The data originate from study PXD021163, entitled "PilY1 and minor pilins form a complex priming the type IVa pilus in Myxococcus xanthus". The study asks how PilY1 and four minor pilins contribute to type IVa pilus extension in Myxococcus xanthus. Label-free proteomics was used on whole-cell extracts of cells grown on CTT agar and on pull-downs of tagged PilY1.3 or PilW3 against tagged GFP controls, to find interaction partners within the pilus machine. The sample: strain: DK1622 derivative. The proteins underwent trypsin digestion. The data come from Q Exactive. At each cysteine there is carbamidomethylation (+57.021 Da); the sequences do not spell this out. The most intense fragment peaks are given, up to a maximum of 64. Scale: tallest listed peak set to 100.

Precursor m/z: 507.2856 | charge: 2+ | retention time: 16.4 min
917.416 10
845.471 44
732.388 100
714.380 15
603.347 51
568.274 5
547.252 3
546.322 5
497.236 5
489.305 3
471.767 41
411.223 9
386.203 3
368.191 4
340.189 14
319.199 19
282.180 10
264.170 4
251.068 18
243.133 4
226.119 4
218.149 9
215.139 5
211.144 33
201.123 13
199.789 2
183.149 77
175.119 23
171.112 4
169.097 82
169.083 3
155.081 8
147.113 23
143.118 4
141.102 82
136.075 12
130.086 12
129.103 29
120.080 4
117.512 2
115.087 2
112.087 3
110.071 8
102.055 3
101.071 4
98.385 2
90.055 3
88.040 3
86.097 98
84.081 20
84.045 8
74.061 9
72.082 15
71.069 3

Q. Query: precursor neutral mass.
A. With 1.00728 as the proton mass, (m/z − 1.00728) × 2 = 1012.557 Da.

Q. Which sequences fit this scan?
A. APIEGGGLTAK
P(correct): 0.99

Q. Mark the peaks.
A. 74.061 = imm. T; 84.045 = imm. E-H2O; 84.081 = imm. K-NH3; 86.097 = imm. L/I; 102.055 = imm. E; 129.103 = y(1)-H2O; 130.086 = y(1)-NH3; 141.102 = a(2); 143.118 = internal GL-CO; 147.113 = y(1); 169.097 = b(2); 171.112 = internal GL; 183.149 = internal PI-CO; 201.123 = y(2)-NH3; 211.144 = internal PI; 215.139 = internal LT; 218.149 = y(2); 243.133 = internal IE; 264.170 = b(3)-H2O; 282.180 = b(3); 319.199 = y(3); 340.189 = internal PIE; 411.223 = b(4); 471.767 = y(10)^2; 489.305 = y(5); 546.322 = y(6); 603.347 = y(7); 714.380 = y(8)-H2O; 732.388 = y(8); 845.471 = y(9)